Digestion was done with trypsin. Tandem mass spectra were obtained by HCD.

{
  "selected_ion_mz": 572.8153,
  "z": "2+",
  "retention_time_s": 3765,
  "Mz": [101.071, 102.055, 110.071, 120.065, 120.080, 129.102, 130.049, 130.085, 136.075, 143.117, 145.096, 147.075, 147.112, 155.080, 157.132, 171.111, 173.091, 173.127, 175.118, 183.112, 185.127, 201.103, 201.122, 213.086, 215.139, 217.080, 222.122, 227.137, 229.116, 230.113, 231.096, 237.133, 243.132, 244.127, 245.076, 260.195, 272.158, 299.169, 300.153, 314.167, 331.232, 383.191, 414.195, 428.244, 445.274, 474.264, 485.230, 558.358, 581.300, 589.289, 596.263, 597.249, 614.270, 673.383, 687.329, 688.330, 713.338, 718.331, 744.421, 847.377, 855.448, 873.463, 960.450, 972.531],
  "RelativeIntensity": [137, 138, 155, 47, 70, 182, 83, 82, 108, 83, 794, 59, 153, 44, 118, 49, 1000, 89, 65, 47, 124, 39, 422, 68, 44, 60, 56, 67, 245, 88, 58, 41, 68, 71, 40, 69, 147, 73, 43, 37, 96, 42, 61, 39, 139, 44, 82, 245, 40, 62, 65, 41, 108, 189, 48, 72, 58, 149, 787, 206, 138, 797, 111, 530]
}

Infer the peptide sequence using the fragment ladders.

Charge 2+ and m/z 572.8153 put the neutral mass of the precursor at 1143.616 Da.

y ladder, starting at 19.018 for water plus a proton, read from the C-terminus:
y1 147.112: +128.094 = K
y2 260.195: +113.083 = L/I
y3 331.232: +71.037 = A
y4 445.274: +114.042 = N
y5 558.358: +113.084 = L/I
y6 673.383: +115.025 = D
y7 744.421: +71.038 = A
y8 873.463: +129.042 = E
y9 972.531: +99.068 = V
Subtracting the last y ion from MH+: 172.09 = a gap that could be A + T

b series (read from the N-terminus; start 1.007, a proton):
b2 173.091: +172.084 = a gap that could be A + T
b3 272.158: +99.067 = V

The steps fix (172.084 Da)VEADLNALK, where a mass stands for residues that they leave open. Each L may be isoleucine.

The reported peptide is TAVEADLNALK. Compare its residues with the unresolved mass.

172.084: TA, 172.085 by calculation
Its calculated mass is 1143.614 Da, and the precursor gives 1143.616.

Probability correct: 99%
Peak assignments:
| m/z | ion |
|---|---|
| 173.091 | b2 |
| 873.463 | y8 |
| 145.096 | a2 |
| 744.421 | y7 |
| 972.531 | y9 |
| 201.122 | internal VE-CO |
| 229.116 | internal VE |
| 558.358 | y5 |
| 673.383 | y6 |
| 129.102 | y1-H2O |
| 147.112 | y1 |
| 272.158 | b3 |
| 445.274 | y4 |
| 855.448 | y8-H2O |
| 102.055 | imm E |
| 185.127 | internal AL |
| 157.132 | internal AL-CO |
| 331.232 | y3 |
| 143.117 | internal AV-CO |
| 130.085 | y1-NH3 |
| 299.169 | internal LNA |
| 260.195 | y2 |
| 414.195 | internal ADLN |
| 171.111 | internal AV |
| 155.080 | b2-H2O |
| 300.153 | internal AVE |
| 383.191 | b4-H2O |
| 428.244 | y4-NH3 |